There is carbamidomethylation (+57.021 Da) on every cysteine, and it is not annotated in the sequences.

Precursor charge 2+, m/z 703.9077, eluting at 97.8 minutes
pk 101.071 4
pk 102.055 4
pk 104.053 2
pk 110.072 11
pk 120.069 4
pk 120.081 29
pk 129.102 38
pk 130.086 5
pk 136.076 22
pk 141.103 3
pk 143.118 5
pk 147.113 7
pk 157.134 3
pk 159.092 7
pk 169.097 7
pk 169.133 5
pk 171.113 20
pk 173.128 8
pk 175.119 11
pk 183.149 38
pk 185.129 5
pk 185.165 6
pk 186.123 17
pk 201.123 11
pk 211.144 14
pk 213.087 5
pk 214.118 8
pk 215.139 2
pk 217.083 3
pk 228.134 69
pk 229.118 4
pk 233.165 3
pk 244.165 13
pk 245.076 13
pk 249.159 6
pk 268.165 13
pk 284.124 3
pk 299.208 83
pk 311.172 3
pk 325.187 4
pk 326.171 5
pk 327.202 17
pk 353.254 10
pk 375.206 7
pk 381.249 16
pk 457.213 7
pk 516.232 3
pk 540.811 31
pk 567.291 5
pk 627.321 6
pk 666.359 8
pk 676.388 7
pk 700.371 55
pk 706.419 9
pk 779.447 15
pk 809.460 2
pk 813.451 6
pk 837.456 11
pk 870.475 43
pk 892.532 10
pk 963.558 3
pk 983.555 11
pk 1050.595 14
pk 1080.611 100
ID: IGGVPIGLPLDMPK (99%)
Modifications: none | Chemical formula: C65H111N15O17S | Calculated monoisotopic mass: 1405.8003 Da | Explained intensity: 69% | Backbone bonds with an ion: 10 of 13 | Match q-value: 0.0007 | Protein: hydrogenase (acceptor) (EHO51_17465, A0A3G8MB00) | Stretches of unproven order: I1-G2, P9-D11
Interpreted peaks: y10+ at 1080.61, a4+ at 299.21, b3+ at 228.13, y6+ at 700.37, y8+ at 870.48, y1-H2O+ at 129.10, internal PI-CO at 183.15, y10++ at 540.81, b2+ at 171.11, b4+ at 327.20, internal PIGL at 381.25, internal PI at 211.14, y2+ at 244.17, internal PIG at 268.17, y9+ at 983.56, internal LD-CO at 201.12, internal GGV at 214.12, y1+ at 147.11, y3+ at 375.21, internal PLDM at 457.21, y7+ at 813.45, internal PLD at 326.17, y1-NH3+ at 130.09, a2+ at 143.12, internal LD at 229.12, internal GGVP at 311.17, imm M at 104.05

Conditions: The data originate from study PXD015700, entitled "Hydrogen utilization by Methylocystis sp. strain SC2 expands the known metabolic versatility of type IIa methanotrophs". The sample was taken from Methylocystis hydrogenophila. Experimental condition: strain: SC2; material: cells. The proteins had been digested by trypsin. The data come from Q Exactive.